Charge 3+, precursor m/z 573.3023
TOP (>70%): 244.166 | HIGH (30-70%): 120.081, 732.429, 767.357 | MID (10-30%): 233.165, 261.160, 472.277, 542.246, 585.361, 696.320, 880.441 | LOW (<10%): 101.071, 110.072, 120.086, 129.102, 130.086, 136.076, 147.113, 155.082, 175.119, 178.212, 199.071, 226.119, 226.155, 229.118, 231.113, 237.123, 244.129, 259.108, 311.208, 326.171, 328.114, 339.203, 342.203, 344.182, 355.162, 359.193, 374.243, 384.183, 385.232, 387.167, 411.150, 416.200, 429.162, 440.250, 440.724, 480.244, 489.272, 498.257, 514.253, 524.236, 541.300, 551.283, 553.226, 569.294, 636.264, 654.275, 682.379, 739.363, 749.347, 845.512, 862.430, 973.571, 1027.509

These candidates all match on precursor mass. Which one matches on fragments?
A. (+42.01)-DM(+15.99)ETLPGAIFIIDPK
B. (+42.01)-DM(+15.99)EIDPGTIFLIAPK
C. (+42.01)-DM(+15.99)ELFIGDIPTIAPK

A, which is (+42.01)-DM(+15.99)ETLPGAIFIIDPK. Matching b and y ions: 8 for A, 2 for B and 2 for C.

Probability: 90%
Annotation: 120.081: immonium F | 129.102: y1-H2O | 130.086: y1-NH3 | 147.113: y1 | 155.082: internal PG | 226.119: internal PGA | 226.155: y2-H2O | 229.118: internal ID | 233.165: internal IF-CO | 244.166: y2 | 261.160: internal IF | 326.171: internal IDP | 339.203: internal LPGA | 342.203: internal IID | 344.182: internal ETL | 359.193: y3 | 374.243: internal IFI | 472.277: y4 | 489.272: internal FIID | 585.361: y5 | 732.429: y6 | 845.512: y7 | 973.571: y9